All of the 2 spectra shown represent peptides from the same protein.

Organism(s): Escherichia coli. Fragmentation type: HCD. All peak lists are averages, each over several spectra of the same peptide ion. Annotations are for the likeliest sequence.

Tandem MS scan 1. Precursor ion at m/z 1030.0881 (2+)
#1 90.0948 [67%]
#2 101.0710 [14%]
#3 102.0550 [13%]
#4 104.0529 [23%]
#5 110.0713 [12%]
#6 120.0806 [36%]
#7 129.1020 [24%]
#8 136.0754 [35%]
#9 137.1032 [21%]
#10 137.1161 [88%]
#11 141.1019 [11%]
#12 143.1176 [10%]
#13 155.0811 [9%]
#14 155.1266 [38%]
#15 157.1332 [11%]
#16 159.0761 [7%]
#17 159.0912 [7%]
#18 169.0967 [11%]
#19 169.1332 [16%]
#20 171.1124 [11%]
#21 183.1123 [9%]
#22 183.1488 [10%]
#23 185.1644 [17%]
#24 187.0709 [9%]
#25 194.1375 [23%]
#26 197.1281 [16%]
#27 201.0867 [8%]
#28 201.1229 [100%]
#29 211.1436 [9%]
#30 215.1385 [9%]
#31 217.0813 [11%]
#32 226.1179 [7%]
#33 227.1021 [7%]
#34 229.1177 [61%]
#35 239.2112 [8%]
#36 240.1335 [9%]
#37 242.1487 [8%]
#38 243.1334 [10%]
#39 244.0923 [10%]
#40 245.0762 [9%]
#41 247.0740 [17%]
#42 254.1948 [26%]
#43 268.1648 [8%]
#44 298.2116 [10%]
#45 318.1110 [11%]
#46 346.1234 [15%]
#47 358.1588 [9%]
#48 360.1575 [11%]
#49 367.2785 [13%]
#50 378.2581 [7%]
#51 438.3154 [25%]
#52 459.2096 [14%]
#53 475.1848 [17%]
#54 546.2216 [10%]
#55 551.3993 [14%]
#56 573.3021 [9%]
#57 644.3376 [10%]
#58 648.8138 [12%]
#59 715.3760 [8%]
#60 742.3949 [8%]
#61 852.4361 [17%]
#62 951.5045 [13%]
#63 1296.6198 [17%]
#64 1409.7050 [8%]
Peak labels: 102.06 imm. E; 104.05 imm. M; 137.12 y1-18; 155.13 y1; 201.12 a2; 229.12 b2; 244.09 internal-DAG; 254.19 y2; 298.21 internal-IAL; 318.11 internal-MDA; 346.12 internal-TDE; 358.16 internal-DEL; 360.16 b3; 367.28 y3; 378.26 internal-AGK[+8.0142]L; 438.32 y4; 459.21 internal-TDEL; 475.18 b4; 546.22 b5; 551.40 y5; 648.81 b12(2+); 852.44 b8; 951.50 b9; 1296.62 b12; 1409.71 b13
Best hit: DIMDAGK[+8.0142]LVTDELVIALVK[+8.0142] (secure)

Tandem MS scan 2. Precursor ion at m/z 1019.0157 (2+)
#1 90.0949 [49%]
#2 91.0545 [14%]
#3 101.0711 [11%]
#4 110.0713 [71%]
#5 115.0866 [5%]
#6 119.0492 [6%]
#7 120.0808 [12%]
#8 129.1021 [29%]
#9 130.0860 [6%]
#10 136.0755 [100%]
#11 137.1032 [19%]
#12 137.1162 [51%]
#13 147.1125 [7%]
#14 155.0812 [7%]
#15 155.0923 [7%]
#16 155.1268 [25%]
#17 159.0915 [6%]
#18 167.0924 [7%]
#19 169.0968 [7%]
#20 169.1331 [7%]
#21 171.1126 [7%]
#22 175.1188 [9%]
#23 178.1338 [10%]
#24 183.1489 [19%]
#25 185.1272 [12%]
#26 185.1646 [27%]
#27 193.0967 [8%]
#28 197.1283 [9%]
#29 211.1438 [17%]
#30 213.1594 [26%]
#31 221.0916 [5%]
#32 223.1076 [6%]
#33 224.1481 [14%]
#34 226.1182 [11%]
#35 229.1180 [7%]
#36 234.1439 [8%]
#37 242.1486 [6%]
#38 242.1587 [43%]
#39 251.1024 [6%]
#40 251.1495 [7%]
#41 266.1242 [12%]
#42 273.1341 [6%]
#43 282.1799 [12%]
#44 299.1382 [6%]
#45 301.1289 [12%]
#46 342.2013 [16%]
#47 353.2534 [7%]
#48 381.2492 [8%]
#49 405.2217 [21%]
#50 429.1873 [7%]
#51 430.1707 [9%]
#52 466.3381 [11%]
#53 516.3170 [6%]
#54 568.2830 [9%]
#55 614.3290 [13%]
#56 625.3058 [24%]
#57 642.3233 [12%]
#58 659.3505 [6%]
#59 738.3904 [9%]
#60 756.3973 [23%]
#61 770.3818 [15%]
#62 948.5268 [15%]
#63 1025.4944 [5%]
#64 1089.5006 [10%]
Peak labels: 101.07 imm. Q; 110.07 imm. H; 136.08 imm. Y; 137.12 y1-18; 155.13 y1; 169.10 internal-AP; 171.11 internal-IG; 183.15 internal-PL-28; 185.16 a2; 193.10 internal-GY-28; 211.14 internal-PL; 213.16 b2; 221.09 internal-GY; 223.11 internal-YS-28; 224.15 y2-18; 229.12 internal-VE; 242.16 y2; 251.10 internal-YS; 266.12 internal-HQ; 273.13 internal-YH-28; 282.18 internal-APL; 301.13 internal-YH; 342.20 b3; 381.25 internal-PLIG; 405.22 y3; 429.19 internal-YHQ; 430.17 internal-EYH; 568.28 y4; 614.33 a5; 625.31 y5; 642.32 b5; 738.39 y6; 770.38 b6; 948.53 y8; 1025.49 b9-64; 1089.50 b9
Best hit: LVEYHQM[+15.9949]TAPLIGYYSK[+8.0142] (secure)

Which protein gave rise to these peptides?
Adenylate kinase (adk, P69441).

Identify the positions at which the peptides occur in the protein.
DIMDAGKLVTDELVIALVK (51-69), LVEYHQMTAPLIGYYSK (168-184).

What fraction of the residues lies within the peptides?
Sequence coverage is 17% (36 of 214 residues).